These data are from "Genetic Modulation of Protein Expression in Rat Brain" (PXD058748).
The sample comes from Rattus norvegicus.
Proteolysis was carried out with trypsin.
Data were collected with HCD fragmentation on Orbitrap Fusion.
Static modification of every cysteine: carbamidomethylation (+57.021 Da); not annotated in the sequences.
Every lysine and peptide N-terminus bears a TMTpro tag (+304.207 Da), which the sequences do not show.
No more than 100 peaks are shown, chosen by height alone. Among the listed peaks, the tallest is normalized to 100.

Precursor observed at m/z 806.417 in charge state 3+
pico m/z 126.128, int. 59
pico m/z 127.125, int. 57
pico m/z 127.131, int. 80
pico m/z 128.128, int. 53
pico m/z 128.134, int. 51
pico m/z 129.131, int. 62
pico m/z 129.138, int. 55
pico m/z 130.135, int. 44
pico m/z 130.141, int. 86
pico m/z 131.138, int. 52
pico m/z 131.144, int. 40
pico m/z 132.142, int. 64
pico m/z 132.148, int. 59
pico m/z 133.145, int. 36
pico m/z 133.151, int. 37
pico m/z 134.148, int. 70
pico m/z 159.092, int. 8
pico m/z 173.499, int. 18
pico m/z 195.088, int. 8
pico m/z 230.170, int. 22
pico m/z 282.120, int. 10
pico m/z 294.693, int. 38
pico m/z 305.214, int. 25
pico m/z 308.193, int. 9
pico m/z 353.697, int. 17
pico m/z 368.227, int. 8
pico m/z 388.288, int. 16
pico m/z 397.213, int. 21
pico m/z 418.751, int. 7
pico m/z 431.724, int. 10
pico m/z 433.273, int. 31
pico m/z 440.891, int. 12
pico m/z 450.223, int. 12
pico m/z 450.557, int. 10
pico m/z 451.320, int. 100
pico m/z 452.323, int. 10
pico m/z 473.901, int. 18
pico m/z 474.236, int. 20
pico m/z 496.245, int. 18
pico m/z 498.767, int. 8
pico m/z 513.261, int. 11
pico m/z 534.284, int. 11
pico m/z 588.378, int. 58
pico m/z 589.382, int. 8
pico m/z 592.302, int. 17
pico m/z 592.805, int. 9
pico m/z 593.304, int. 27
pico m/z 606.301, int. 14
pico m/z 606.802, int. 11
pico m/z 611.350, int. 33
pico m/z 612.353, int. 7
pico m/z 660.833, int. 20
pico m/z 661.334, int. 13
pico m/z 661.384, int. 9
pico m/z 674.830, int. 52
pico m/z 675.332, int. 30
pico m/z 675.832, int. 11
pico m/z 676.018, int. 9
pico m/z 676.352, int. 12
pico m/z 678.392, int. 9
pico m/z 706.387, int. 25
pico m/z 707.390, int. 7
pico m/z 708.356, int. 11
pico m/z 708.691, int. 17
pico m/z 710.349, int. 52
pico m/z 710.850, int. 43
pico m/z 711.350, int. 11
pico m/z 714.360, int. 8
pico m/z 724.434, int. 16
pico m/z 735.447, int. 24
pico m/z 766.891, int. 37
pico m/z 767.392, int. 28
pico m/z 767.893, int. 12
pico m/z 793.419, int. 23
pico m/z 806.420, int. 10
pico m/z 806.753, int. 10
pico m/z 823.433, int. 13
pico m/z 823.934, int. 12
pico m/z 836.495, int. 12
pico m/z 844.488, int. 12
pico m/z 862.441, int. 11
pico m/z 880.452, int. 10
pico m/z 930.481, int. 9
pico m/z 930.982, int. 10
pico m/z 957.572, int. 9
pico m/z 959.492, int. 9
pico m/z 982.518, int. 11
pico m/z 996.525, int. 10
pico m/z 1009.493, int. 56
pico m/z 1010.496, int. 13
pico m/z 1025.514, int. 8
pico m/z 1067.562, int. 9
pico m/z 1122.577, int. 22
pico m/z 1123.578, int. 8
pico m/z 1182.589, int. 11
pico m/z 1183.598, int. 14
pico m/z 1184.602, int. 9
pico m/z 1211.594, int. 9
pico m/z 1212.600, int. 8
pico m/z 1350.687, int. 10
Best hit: QCLSSELLDACTFHK - almost certain
PTMs: only the fixed ones
Elemental formula: C92[13C]14H171N23[15N]4O32S2
Calculated mass: 2416.2376 Da
Explained intensity: 65%
Protein match: Inhibitor of carbonic anhydrase (Inhca, A0ABK0LXQ3)
Location: 793-807
Residues the ladder does not order: none
Identified fragments: 126.128: reporter ion, 127.125: reporter ion, 127.131: reporter ion, 128.128: reporter ion, 128.134: reporter ion, 129.131: reporter ion, 129.138: reporter ion, 130.135: reporter ion, 130.141: reporter ion, 131.138: reporter ion, 131.144: reporter ion, 132.142: reporter ion, 132.148: reporter ion, 133.145: reporter ion, 133.151: reporter ion, 134.148: reporter ion, 294.693: y2 2+, 305.214: tag ion, 368.227: y3 2+, 418.751: y4 2+, 433.273: b1, 451.320: y1, 452.323: y1 13C, 498.767: y5 2+, 534.284: y6 2+, 588.378: y2, 589.382: y2 13C, 593.304: b2, 678.392: a3, 706.387: b3, 707.390: b3 13C, 735.447: y3, 793.419: b4, 806.420: prec 3+, 806.753: prec 3+ 13C, 836.495: y4, 862.441: b5-H2O, 880.452: b5, 996.525: y5, 1009.493: b6, 1010.496: b6 13C, 1067.562: y6, 1122.577: b7, 1123.578: b7 13C, 1182.589: y7, 1183.598: y7 13C, 1184.602: y7 13C2, 1350.687: b9